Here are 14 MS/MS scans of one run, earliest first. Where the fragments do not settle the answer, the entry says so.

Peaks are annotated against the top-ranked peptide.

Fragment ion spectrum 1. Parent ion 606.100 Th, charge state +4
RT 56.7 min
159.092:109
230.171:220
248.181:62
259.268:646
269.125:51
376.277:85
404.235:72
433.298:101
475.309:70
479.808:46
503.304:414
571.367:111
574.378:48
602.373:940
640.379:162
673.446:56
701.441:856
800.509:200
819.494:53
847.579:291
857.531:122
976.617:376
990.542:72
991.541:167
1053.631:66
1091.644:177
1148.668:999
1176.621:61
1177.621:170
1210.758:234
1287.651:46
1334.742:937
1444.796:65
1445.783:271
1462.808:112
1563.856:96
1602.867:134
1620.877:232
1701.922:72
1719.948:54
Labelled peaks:
1148.668: y7
602.373: b4
1334.742: y8
701.441: b5
503.304: b3
976.617: y5
847.579: y4
1445.783: y9-NH3
1620.877: y11
230.171: cleaved tag
800.509: b6
1091.644: y6
1602.867: y11-H2O
857.531: b7
1462.808: y9
159.092: immonium W
433.298: y2
1563.856: y10
376.277: y1
1701.922: y12-H2O
404.235: b2
475.309: a3
1444.796: y9-H2O
673.446: a5
1719.948: y12
574.378: a4
479.808: y5-H2O²⁺
Call: (tmt)-SSVVVVGTQWGDEGK(tmt)GK(tmt) at M+1
Match confidence: confident
Molecular formula: C99[13C]12H181N24[15N]3O32
Measured neutral mass: 2420.371 Da (M+1 peak)

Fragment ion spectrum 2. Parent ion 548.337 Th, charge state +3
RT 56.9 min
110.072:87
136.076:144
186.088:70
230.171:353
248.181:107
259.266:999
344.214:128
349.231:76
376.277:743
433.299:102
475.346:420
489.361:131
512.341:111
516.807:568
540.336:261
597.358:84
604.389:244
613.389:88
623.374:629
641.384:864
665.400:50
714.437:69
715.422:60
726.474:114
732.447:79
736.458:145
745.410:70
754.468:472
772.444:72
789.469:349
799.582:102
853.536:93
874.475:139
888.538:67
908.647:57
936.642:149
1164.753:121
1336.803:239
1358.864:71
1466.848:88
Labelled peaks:
641.384: b5
376.277: y1
623.374: b5-H2O
754.468: b6
475.346: y2
230.171: cleaved tag
789.469: y5
540.336: b4
604.389: y3
736.458: b6-H2O
344.214: b2
726.474: a6
512.341: a4
853.536: b7
613.389: a5
732.447: y4
772.444: y5-NH3
186.088: internal GQ
714.437: y4-H2O
888.538: y6
715.422: y4-NH3
Call: (tmt)-GGPVTLVGQEVK(tmt) at M+1
Match confidence: confident
Molecular formula: C68[13C]8H130N16[15N]2O21
Measured neutral mass: 1641.989 Da (M+1 peak)

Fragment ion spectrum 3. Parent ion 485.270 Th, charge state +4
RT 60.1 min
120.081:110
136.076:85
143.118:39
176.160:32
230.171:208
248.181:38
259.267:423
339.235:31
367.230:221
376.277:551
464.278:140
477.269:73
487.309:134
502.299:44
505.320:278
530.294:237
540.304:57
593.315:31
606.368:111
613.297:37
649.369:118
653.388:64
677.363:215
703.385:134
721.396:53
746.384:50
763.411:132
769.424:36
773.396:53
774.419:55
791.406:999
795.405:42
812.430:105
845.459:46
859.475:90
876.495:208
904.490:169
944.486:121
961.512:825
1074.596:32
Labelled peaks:
791.406: b4
961.512: b6
376.277: y1
505.320: y2
530.294: b2
367.230: b1
677.363: b3
230.171: cleaved tag
876.495: a5
904.490: b5
487.309: y2-H2O
703.385: y4-H2O
763.411: a4
944.486: b6-NH3
649.369: a3
606.368: y3
120.081: immonium F
136.076: immonium Y
774.419: y5-H2O
773.396: b4-H2O
721.396: y4
845.459: y6-H2O
502.299: a2
1074.596: b7
339.235: a1
Call: (tmt)-HYFNIGIAADTEK(tmt) at M+1
Match confidence: confident
Molecular formula: C83[13C]8H139N19[15N]2O25
Measured neutral mass: 1937.051 Da (M+1 peak)

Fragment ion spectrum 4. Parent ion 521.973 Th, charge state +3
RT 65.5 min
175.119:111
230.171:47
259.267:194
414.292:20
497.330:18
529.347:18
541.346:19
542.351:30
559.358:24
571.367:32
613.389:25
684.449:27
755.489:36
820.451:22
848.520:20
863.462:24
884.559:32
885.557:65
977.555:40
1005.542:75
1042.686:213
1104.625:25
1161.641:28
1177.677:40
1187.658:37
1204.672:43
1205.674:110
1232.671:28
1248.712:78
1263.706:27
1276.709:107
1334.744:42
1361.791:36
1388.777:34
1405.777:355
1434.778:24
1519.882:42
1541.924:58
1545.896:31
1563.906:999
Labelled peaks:
1563.906: precursor
175.119: y1
1205.674: b10
1276.709: b11
1248.712: a11
230.171: cleaved tag
1177.677: a10
1187.658: b10-H2O
542.351: b3
1263.706: y12
1104.625: b9
613.389: b4
559.358: y5
863.462: y8-NH3
414.292: b2
541.346: y5-H2O
Call: (tmt)-ALQAAGLEVTAIR with a sodium ion in place of a proton (+21.982 Da) (unlocalised)
Match confidence: fairly confident
Measured neutral mass: 1562.897 Da

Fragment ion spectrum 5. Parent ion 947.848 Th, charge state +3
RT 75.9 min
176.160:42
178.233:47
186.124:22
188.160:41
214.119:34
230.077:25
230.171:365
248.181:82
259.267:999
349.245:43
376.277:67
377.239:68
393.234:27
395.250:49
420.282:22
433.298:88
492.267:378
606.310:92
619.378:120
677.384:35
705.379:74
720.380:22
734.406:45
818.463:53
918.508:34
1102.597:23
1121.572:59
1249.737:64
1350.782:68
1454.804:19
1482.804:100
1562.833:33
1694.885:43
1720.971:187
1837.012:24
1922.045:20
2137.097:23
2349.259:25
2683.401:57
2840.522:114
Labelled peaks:
492.267: b2
230.171: cleaved tag
1720.971: y12
619.378: y3
606.310: b3
433.298: y2
705.379: b4
1350.782: y8
377.239: b1
376.277: y1
1249.737: y7
1121.572: b8
818.463: b5
734.406: y4
349.245: a1
677.384: a4
918.508: y13²⁺
Call: (tmt)-FN(deam)NVLTSN(deam)GAEITGTK(tmt)DWGK(tmt)
Match confidence: confident
Molecular formula: C118[13C]12H204N27[15N]3O40
Measured neutral mass: 2840.522 Da

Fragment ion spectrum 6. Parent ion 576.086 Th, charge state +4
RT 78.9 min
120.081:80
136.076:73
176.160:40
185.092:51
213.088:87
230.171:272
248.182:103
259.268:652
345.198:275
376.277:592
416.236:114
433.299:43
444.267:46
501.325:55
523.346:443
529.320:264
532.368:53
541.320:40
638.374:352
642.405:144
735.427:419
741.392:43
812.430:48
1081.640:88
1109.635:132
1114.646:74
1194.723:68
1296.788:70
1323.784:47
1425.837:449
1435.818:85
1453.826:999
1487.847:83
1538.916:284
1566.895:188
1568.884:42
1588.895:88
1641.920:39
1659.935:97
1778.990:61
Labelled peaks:
1453.826: b12
376.277: y1
1425.837: a12
523.346: y2
735.427: y4
638.374: y3
345.198: b1
230.171: cleaved tag
529.320: b3
642.405: b4
416.236: b2
1659.935: y13
1588.895: y12
213.088: internal PN(deam)
1435.818: b12-H2O
1487.847: y11
120.081: immonium F
1114.646: b9
1778.990: b15
501.325: a3
185.092: internal PN(deam)-CO
1641.920: y13-H2O
Call: (tmt)-N(deam)AIIATGSRPIELPN(deam)FK(tmt)
Match confidence: confident
Molecular formula: C99[13C]8H175N23[15N]2O30
Measured neutral mass: 2300.315 Da

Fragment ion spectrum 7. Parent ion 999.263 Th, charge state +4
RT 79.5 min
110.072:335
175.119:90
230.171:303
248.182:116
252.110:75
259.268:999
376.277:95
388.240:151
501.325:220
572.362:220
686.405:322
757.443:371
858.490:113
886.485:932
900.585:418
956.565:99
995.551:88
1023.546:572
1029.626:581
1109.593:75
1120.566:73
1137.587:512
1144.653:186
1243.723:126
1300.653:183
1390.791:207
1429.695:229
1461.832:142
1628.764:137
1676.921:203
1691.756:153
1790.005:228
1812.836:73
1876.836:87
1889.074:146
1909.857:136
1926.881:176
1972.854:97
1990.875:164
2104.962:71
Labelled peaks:
886.485: b7
1029.626: y7
1023.546: b8
1137.587: b9
900.585: y6
757.443: b6
110.072: immonium H
686.405: b5
230.171: cleaved tag
1429.695: b11
1790.005: y14
572.362: b4
501.325: b3
1390.791: y10
1676.921: y13
1144.653: y8
1300.653: b10
1926.881: b16-CH4SO
1990.875: b16
1691.756: b13
388.240: b2
1889.074: y15
1461.832: y11
1243.723: y9
858.490: a7
1972.854: b16-H2O
175.119: y1
995.551: a8
1876.836: b15
252.110: internal HN
1109.593: a9
1812.836: b15-CH4SO
1120.566: b9-NH3
Call: (tmt)-SAIANAEHNYEM(ox)DANNLVISQAFVDEGPTLK(tmt)R at M+2
Match confidence: fairly confident
Molecular formula: C167[13C]8H277N45[15N]2O57S
Measured neutral mass: 3993.023 Da (M+2 peak)

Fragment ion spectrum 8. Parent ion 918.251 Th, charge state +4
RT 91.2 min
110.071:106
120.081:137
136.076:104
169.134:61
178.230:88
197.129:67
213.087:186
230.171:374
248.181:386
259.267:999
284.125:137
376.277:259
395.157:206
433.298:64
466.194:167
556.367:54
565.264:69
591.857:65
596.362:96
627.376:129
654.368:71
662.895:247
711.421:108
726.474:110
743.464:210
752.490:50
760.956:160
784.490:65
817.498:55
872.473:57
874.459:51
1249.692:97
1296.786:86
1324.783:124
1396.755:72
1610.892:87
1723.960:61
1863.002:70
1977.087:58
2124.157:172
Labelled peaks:
230.171: cleaved tag
376.277: y1
743.464: y6
120.081: immonium F
110.071: immonium H
136.076: immonium Y
1249.692: b9-H2O
1610.892: b12
1396.755: b10-H2O
433.298: y2
556.367: b3
752.490: b5
Call: (tmt)-QVVPVHYNTFPVIEQDPEAFADSLPGGVGK(tmt) at M+1
Match confidence: tentative
Measured neutral mass: 3668.975 Da (M+1 peak)

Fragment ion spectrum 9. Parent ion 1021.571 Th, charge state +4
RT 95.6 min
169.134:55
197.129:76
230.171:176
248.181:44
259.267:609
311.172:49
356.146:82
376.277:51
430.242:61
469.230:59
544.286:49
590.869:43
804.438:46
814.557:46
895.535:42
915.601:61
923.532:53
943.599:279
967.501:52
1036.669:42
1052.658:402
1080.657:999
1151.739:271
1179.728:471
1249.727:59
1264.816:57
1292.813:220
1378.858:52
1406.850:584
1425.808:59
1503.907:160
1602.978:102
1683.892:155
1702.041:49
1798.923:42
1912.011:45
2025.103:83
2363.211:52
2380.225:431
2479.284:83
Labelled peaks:
1080.657: b5
1406.850: b8
1179.728: b6
2380.225: y18
1052.658: a5
943.599: b4
1151.739: a6
1292.813: b7
230.171: cleaved tag
1503.907: b9
1683.892: y12
1602.978: b10
2479.284: y19
2025.103: y15
356.146: internal PEE
197.129: internal PV
430.242: y4
915.601: a4
469.230: internal PEEL
1425.808: y10
1264.816: a7
169.134: internal PV-CO
967.501: y8
1378.858: a8
2363.211: y18-NH3
311.172: internal NPV
544.286: y5
1702.041: b11
804.438: y7
814.557: b3
1912.011: y14
1798.923: y13
Call: (tmt)-NIK(tmt)EHVINPVVPEELIDEETK(tmt)YFINPTGR at M+2
Match confidence: confident
Molecular formula: C177[13C]12H301N42[15N]3O54
Measured neutral mass: 4082.255 Da (M+2 peak)

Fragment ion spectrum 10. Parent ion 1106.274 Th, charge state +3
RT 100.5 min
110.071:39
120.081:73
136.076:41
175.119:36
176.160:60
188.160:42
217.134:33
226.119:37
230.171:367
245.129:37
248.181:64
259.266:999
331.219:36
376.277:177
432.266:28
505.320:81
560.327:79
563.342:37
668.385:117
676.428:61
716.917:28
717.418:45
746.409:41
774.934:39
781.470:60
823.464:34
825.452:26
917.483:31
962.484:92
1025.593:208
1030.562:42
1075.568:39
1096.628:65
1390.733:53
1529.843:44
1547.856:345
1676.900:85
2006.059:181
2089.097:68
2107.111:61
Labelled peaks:
230.171: cleaved tag
1547.856: b9
1025.593: y6
2006.059: b13
376.277: y1
668.385: y3
962.484: b6
1676.900: b10
505.320: y2
560.327: b3
120.081: immonium F
2089.097: b14-H2O
1096.628: y7
2107.111: b14
781.470: y4
717.418: b8²⁺ isotope
1529.843: b9-H2O
746.409: b4
136.076: immonium Y
1075.568: b7
245.129: internal PF
331.219: b1
217.134: internal PF-CO
432.266: b2
716.917: b8²⁺
Call: (tmt)-TTQWSEIK(tmt)N(deam)EITDTLAPFLYEK(tmt) at M+1
Match confidence: fairly confident
Molecular formula: C144[13C]12H242N29[15N]3O46
Measured neutral mass: 3315.800 Da (M+1 peak)

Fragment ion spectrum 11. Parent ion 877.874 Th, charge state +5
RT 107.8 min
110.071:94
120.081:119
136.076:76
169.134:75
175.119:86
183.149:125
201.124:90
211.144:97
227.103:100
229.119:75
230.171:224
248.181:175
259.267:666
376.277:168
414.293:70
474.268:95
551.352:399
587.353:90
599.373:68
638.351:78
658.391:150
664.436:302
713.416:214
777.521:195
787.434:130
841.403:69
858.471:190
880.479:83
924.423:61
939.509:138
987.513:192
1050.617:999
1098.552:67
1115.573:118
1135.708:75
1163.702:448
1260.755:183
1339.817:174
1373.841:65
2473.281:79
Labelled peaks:
1050.617: b8
1163.702: b9
551.352: b3
664.436: b4
230.171: cleaved tag
777.521: b5
987.513: y9
858.471: y8
1260.755: b10
658.391: y6
787.434: y7
183.149: internal LP-CO
120.081: immonium F
1115.573: y10
227.103: internal EP
211.144: internal LP
474.268: y4
110.071: immonium H
201.124: internal IS
587.353: y5
175.119: y1
229.119: internal DL
1135.708: a9
414.293: b2
1098.552: y10-NH3
1373.841: b11
Call: (tmt)-IAHIISADLPIVSQIM(ox)PGEHVQFEPVSLQEAEALAVER at M+3
Match confidence: leaning
Could also be: (tmt)-IAHIISADLPIVSQIMP(ox)GEHVQFEPVSLQEAEALAVER at M+3 - doubtful
Too few site-determining ions to place the modification firmly.
Measured neutral mass: 4384.334 Da (M+3 peak)

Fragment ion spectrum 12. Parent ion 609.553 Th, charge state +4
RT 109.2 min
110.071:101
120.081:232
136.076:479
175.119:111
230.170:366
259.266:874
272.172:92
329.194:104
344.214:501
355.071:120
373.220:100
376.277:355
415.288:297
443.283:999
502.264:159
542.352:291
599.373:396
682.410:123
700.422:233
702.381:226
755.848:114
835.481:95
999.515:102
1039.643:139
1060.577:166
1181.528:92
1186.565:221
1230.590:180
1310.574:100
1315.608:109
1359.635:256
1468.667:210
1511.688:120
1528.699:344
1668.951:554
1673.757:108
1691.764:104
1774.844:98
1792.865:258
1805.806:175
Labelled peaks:
443.283: b2
344.214: b1
136.076: immonium Y
599.373: b4
230.170: cleaved tag
415.288: a2
542.352: b3
1359.635: b10
700.422: b5
120.081: immonium F
702.381: y6
1468.667: y12-NH3
1230.590: b9
502.264: y4
682.410: b5-H2O
175.119: y1
373.220: y3
272.172: y2
Call: (tmt)-NVVGTYSIEEFVQSLETPR plus a calcium ion in place of two protons (+37.947 Da), site not determined
Match confidence: fairly confident
Measured neutral mass: 2434.183 Da

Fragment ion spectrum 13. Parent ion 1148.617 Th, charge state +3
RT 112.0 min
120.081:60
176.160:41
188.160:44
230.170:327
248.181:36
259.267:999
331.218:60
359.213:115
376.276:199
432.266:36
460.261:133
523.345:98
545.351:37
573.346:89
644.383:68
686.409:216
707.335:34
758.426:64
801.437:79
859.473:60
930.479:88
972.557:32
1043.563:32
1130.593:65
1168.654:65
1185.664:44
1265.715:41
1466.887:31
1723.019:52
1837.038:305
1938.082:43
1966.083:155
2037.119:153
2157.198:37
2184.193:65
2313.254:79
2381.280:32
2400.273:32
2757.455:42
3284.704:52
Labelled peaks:
230.170: cleaved tag
1837.038: b15
686.409: y3
376.276: y1
1966.083: b16
2037.119: b17
460.261: b2
359.213: b1
523.345: y2
573.346: b3
930.479: y5
801.437: y4
644.383: b4
2184.193: b18
1130.593: y7
1168.654: b9-NH3
758.426: b5
331.218: a1
120.081: immonium F
859.473: b6
1938.082: a16
1265.715: b10-NH3
545.351: a3
432.266: a2
2381.280: b20-H2O
1043.563: y6
972.557: b7
Call: (tmt)-ETIANTLGRPLVLNDEAFQSIEDYFK(tmt) at M+2
Match confidence: fairly confident
Molecular formula: C150[13C]8H247N35[15N]2O48
Measured neutral mass: 3442.829 Da (M+2 peak)

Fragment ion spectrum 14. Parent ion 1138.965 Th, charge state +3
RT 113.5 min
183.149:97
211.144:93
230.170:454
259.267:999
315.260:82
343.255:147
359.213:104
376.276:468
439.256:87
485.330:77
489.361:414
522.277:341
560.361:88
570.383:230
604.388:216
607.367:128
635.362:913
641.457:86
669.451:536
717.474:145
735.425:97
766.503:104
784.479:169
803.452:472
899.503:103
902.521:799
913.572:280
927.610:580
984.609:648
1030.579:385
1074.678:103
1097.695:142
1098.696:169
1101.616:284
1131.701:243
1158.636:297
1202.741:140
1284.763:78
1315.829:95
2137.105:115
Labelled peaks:
635.362: b3
902.521: b6
927.610: y6
803.452: b5
376.276: y1
230.170: cleaved tag
489.361: y2
1030.579: b7
522.277: b2
1158.636: b9
1101.616: b8
1131.701: y8
604.388: y3
717.474: y4
1202.741: y9
607.367: a3
359.213: b1
1074.678: y7
183.149: internal IP-CO
1315.829: y10
211.144: internal IP
439.256: internal PLID
Call: (tmt)-EYIPAVQAGLEDALEN(deam)GVLAGFPLIDIK(tmt)
Match confidence: fairly confident
Molecular formula: C152[13C]8H254N32[15N]2O47
Measured neutral mass: 3413.873 Da

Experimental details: In terms of species, the sample is from Bacillus subtilis PY79. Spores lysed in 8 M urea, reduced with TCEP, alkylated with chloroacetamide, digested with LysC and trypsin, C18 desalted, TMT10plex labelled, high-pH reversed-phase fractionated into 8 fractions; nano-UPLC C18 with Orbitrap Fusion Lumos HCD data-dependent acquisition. Sample details: strain: PY79; material: mature spores; extract: high pH reversed-phase peptide fraction; fraction: 5. Digest: trypsin.